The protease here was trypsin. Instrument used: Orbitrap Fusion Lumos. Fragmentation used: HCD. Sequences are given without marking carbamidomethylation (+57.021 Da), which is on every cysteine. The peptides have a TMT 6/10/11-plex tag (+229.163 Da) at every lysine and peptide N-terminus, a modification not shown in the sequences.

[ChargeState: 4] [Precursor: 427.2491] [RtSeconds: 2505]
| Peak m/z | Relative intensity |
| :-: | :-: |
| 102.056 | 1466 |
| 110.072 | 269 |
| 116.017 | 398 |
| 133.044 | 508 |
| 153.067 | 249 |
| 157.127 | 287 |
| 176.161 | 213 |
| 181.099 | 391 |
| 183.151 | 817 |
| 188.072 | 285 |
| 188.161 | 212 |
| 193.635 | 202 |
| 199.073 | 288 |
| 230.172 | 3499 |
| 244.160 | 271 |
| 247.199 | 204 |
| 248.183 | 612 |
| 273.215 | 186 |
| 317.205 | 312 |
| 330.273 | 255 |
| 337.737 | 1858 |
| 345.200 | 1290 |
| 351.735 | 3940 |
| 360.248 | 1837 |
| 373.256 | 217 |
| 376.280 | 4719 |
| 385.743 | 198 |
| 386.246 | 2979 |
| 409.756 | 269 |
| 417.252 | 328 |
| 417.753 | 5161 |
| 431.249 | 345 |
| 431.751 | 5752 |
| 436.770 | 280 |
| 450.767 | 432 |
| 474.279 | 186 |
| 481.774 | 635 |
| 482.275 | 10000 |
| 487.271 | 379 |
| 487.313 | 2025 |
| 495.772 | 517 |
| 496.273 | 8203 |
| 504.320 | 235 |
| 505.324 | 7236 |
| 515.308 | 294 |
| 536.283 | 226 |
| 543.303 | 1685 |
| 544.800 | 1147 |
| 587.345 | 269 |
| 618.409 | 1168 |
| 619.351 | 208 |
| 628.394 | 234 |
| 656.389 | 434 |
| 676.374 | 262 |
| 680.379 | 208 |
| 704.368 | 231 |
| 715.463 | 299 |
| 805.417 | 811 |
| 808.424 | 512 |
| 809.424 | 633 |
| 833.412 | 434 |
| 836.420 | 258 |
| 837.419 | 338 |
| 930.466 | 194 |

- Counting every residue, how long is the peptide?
  The peptide has 8 residues.

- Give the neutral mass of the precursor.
  1704.967 Da; that is (m/z − 1.00728) times 4.

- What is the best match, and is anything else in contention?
  1. DKCEPLEK 99%

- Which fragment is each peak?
  102.056 = E immonium, 133.044 = C(cam) immonium, 230.172 = cleaved tag, 244.160 = y2-H2O^2, 317.205 = a1, 345.200 = b1, 351.735 = b2^2, 376.280 = y1, 431.751 = b3^2, 487.271 = b4-H2O^2, 487.313 = y2-H2O, 496.273 = b4^2, 505.324 = y2, 536.283 = b5-NH3^2, 544.800 = b5^2, 618.409 = y3, 715.463 = y4